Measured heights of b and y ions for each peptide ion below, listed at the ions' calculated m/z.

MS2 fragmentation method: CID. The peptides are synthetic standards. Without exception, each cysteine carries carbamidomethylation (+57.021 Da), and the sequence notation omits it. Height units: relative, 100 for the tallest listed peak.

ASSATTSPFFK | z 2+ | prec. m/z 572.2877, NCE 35
mz: 246.108, relInt: 2, ann: b3
mz: 294.181, relInt: 8, ann: y2
mz: 313.171, relInt: 1, ann: y5^2+
mz: 317.146, relInt: 15, ann: b4
mz: 414.219, relInt: 5, ann: y7^2+
mz: 418.193, relInt: 23, ann: b5
mz: 493.253, relInt: 32, ann: y9^2+
mz: 519.241, relInt: 20, ann: b6
mz: 536.769, relInt: 12, ann: y10^2+
mz: 538.302, relInt: 66, ann: y4
mz: 606.273, relInt: 16, ann: b7
mz: 625.334, relInt: 77, ann: y5
mz: 703.326, relInt: 1, ann: b8
mz: 726.382, relInt: 99, ann: y6
mz: 827.430, relInt: 100, ann: y7
mz: 850.394, relInt: 5, ann: b9
mz: 898.467, relInt: 20, ann: y8
mz: 985.499, relInt: 30, ann: y9
mz: 997.463, relInt: 12, ann: b10
mz: 1072.531, relInt: 1, ann: y10

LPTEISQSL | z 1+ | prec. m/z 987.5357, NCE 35
mz: 312.192, relInt: 5, ann: b3
mz: 347.193, relInt: 2, ann: y3
mz: 434.225, relInt: 3, ann: y4
mz: 441.234, relInt: 99, ann: b4
mz: 547.309, relInt: 7, ann: y5
mz: 554.318, relInt: 94, ann: b5
mz: 641.350, relInt: 33, ann: b6
mz: 676.351, relInt: 5, ann: y6
mz: 769.409, relInt: 100, ann: b7
mz: 777.399, relInt: 6, ann: y7
mz: 856.441, relInt: 71, ann: b8
mz: 874.452, relInt: 29, ann: y8

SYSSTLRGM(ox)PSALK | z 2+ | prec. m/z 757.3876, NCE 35
mz: 251.103, relInt: 6, ann: b2
mz: 260.197, relInt: 13, ann: y2
mz: 331.234, relInt: 14, ann: y3
mz: 338.135, relInt: 4, ann: b3
mz: 398.203, relInt: 1, ann: b7^2+
mz: 418.266, relInt: 5, ann: y4
mz: 425.167, relInt: 1, ann: b4
mz: 438.242, relInt: 2, ann: y8^2+
mz: 494.784, relInt: 5, ann: y9^2+
mz: 500.232, relInt: 3, ann: b9^2+
mz: 515.319, relInt: 69, ann: y5
mz: 526.214, relInt: 6, ann: b5
mz: 545.308, relInt: 11, ann: y10^2+
mz: 588.824, relInt: 12, ann: y11^2+
mz: 592.274, relInt: 6, ann: b11^2+
mz: 627.793, relInt: 28, ann: b12^2+
mz: 632.340, relInt: 29, ann: y12^2+
mz: 639.298, relInt: 5, ann: b6
mz: 662.354, relInt: 11, ann: y6
mz: 684.335, relInt: 21, ann: b13^2+
mz: 719.376, relInt: 24, ann: y7
mz: 795.400, relInt: 26, ann: b7
mz: 852.421, relInt: 9, ann: b8
mz: 875.477, relInt: 11, ann: y8
mz: 988.561, relInt: 10, ann: y9
mz: 999.456, relInt: 100, ann: b9
mz: 1089.609, relInt: 7, ann: y10
mz: 1096.509, relInt: 3, ann: b10
mz: 1176.641, relInt: 7, ann: y11
mz: 1183.541, relInt: 13, ann: b11
mz: 1254.578, relInt: 53, ann: b12
mz: 1263.673, relInt: 12, ann: y12
mz: 1367.662, relInt: 63, ann: b13
mz: 1426.736, relInt: 1, ann: y13

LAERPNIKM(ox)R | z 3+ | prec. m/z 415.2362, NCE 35
mz: 175.119, relInt: 1, ann: y1
mz: 185.128, relInt: 15, ann: b2
mz: 225.628, relInt: 1, ann: y3^2+
mz: 235.640, relInt: 1, ann: b4^2+
mz: 282.170, relInt: 3, ann: y4^2+
mz: 284.166, relInt: 1, ann: b5^2+
mz: 314.171, relInt: 2, ann: b3
mz: 322.154, relInt: 4, ann: y2
mz: 339.192, relInt: 1, ann: y5^2+
mz: 341.188, relInt: 2, ann: b6^2+
mz: 387.718, relInt: 8, ann: y6^2+
mz: 397.730, relInt: 3, ann: b7^2+
mz: 450.249, relInt: 7, ann: y3
mz: 465.769, relInt: 14, ann: y7^2+
mz: 470.272, relInt: 2, ann: b4
mz: 530.290, relInt: 97, ann: y8^2+
mz: 563.333, relInt: 1, ann: y4
mz: 565.809, relInt: 100, ann: y9^2+
mz: 677.376, relInt: 1, ann: y5
mz: 681.368, relInt: 5, ann: b6
mz: 774.429, relInt: 2, ann: y6
mz: 794.452, relInt: 3, ann: b7
mz: 922.547, relInt: 1, ann: b8
mz: 930.530, relInt: 1, ann: y7